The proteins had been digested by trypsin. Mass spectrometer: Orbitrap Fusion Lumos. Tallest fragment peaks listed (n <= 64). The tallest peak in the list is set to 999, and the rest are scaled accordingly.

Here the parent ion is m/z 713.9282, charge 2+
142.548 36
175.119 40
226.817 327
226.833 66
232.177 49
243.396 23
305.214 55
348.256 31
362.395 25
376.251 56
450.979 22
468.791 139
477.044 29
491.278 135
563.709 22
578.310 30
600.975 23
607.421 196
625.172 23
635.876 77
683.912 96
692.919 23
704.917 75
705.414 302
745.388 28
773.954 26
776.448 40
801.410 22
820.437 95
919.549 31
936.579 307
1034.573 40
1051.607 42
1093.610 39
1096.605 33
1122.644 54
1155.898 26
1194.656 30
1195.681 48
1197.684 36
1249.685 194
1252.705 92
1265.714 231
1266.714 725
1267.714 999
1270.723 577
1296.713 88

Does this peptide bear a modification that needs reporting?
Yes. To be listed: a TMTpro tag on the N-terminus and a TMTpro tag on K6.

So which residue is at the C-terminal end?
The residue is arginine (R).

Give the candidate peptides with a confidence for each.
(+304.21)-ADSLEK(+304.21)R
Est. probability: 90%
Next best: none

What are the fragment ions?
y1 (175.119), intact tag (305.214), a1 (348.256), b1 (376.251), y5++ (468.791), b2 (491.278), b3 (578.310), y2 (607.421), precursor-H2O++ (704.917), precursor-NH3++ (705.414), b5 (820.437), y5-NH3 (919.549), y5 (936.579), y6-NH3 (1034.573), y6 (1051.607)

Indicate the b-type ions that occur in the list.
b1, b2, b3 and b5.

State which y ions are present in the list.
y1, y2, y5 and y6.